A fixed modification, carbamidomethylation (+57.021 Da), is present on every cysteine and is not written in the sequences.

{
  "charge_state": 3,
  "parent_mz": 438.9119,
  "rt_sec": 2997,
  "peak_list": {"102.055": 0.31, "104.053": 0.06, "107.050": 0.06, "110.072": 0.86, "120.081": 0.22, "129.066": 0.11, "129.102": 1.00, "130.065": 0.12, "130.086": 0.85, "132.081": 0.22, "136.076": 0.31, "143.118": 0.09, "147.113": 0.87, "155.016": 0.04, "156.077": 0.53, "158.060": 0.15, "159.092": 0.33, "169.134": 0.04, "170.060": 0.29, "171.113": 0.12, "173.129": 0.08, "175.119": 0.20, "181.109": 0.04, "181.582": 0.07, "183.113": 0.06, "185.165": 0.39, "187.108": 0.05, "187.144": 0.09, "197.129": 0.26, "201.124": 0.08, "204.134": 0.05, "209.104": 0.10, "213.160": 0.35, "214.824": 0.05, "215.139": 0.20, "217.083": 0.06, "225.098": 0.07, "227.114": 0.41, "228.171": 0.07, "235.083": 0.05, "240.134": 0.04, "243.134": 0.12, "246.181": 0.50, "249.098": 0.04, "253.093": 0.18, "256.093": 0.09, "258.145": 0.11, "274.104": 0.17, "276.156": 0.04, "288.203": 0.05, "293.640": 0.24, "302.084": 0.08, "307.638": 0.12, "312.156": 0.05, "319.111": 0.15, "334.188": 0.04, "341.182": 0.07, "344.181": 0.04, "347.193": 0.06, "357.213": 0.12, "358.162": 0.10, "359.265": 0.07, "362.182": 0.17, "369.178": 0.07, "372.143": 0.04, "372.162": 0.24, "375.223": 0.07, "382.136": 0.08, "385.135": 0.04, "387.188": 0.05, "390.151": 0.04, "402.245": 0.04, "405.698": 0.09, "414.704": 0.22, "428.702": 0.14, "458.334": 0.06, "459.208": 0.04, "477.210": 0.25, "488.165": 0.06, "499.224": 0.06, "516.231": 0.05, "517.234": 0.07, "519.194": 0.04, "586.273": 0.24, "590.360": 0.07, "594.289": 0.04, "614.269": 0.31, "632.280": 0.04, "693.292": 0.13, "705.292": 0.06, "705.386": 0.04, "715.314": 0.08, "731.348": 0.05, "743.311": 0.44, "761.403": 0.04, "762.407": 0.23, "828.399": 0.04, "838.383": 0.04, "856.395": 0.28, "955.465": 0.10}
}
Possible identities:
1. ELN[Deamidated]LDEIINIK (fairly high, 95%)
Modifications: deamidation on N3
Elemental formula: C58H99N13O21
Precursor mass error: +4.6 ppm
Intensity explained: 25%
Bond coverage: 6 of 10
Neutral mass: 1313.714 Da
Stretches of unproven order: E1-L2, L4-D5, I8-I10
Fragment assignments: a1+ (102.055), y1-H2O+ (129.102), y1-NH3+ (130.086), y1+ (147.113), a2+ (215.139), b2+ (243.134), y3-NH3+ (357.213), b3+ (358.162), b5+ (586.273), b6+ (715.314), b7+ (828.399)

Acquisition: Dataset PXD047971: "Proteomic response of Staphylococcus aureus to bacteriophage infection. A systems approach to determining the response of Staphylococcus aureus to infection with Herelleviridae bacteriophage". Taxon: Staphylococcus aureus. The study asks how a phage-resistant clinical Staphylococcus aureus strain of sequence type 239 responds to infection with a Herelleviridae phage. Exponential cultures were either infected with phage vB_SauM-515A1 at MOI 10 or left uninfected for 30 min, in three biological replicates, and analysed by proteomics alongside transcriptomics. Cells were lysed with lysostaphin and deoxycholate, reduced with TCEP, alkylated with chloroacetamide, precipitated with chloroform-methanol, digested with trypsin and desalted on C18. Analysis was by nanoLC reversed-phase C18 on a Q Exactive HF-X with nano-ESI. The protein sample was treated with trypsin for digestion.